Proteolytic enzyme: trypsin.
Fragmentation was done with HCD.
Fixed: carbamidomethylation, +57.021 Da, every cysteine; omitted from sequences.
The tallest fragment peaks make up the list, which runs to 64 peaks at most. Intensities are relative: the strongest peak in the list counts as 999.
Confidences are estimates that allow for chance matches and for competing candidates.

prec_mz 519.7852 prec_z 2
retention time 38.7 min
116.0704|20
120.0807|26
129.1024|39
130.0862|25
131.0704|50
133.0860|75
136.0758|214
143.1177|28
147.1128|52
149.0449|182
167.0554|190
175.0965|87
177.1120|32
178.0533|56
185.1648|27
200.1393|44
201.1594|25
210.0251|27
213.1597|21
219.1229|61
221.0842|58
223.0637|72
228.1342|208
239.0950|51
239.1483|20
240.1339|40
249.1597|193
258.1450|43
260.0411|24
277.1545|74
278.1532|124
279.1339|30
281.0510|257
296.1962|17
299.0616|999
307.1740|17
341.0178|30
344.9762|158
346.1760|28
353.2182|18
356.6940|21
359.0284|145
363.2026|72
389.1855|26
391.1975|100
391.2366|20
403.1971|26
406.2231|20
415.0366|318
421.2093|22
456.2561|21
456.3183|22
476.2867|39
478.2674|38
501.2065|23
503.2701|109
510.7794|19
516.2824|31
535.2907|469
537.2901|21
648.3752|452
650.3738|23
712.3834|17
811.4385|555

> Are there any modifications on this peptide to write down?
No, none to report.

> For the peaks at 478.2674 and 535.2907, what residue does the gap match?
Gap: 57.0233 | Match: glycine (G) | Residue mass: 57.0215

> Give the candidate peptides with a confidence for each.
GGIYIGSIMK (confidence 99%)

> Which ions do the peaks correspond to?
129.10 is y1-18; 130.09 is y1-17; 136.08 is immonium Y; 147.11 is y1; 200.14 is a3; 228.13 is b3; 240.13 is internal IGS-18; 258.15 is internal IGS; 278.15 is y2; 363.20 is a4; 389.19 is internal GSIM; 391.20 is b4; 391.24 is y3; 406.22 is y7(2+); 421.21 is internal YIGS; 478.27 is y4; 510.78 is precursor-18(2+); 535.29 is y5; 648.38 is y6; 811.44 is y7

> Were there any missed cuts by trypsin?
None present.